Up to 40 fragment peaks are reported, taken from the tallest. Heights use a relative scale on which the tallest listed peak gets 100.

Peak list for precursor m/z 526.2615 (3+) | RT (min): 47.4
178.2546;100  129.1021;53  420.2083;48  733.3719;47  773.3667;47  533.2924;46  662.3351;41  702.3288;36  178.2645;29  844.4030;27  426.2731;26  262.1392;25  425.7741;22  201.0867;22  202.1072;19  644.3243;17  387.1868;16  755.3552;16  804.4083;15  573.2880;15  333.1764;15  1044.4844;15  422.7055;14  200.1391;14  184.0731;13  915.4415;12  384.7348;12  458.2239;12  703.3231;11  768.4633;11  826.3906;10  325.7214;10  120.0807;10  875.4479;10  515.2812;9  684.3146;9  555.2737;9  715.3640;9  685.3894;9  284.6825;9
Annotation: 262.1392 [y2 +KD], 333.1764 [y3 +A], 420.2083 [y4 +S], 533.2924 [y5 +L], 662.3351 [y6 +E], 733.3719 [y7 +A], 804.4083 [y8 +A], 875.4479 [y9 +A], 387.1868 [b3 +[+42.0106]-SEK], 573.2880 [b5 +SV], 702.3288 [b6 +E], 773.3667 [b7 +A], 844.4030 [b8 +A], 422.7055 [b8 2+], 915.4415 [b9 +A], 458.2239 [b9 2+], 1044.4844 [b10 +E], 515.2812 [y5-H2O], 644.3243 [y6-H2O], 715.3640 [y7-H2O], 555.2737 [b5-H2O], 684.3146 [b6-H2O], 755.3552 [b7-H2O], 826.3906 [b8-H2O], 200.1391 [int AK], 201.0867 [int EA]
Proposed peptide: [+42.0106]-SEKSVEAAAELSAKD [confident, 99%]
Formula: C65H109N17O28 | Calculated monoisotopic mass: 1575.7628 Da | Matched intensity: 63% | Bond coverage: 10 of 14 | From protein: Parathymosin (PTMS, P20962) | Location: 2-16 | Protein's organism: Homo sapiens | Neutral mass: 1575.763 Da | Residues the ladder does not order: S1-K3, S4-V5, K14-D15

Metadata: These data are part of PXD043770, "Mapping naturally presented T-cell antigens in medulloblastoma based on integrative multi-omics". Sample species: Homo sapiens. The workflow contained no protease digestion step. MS instrument: Orbitrap Fusion Lumos | fragmentation: HCD.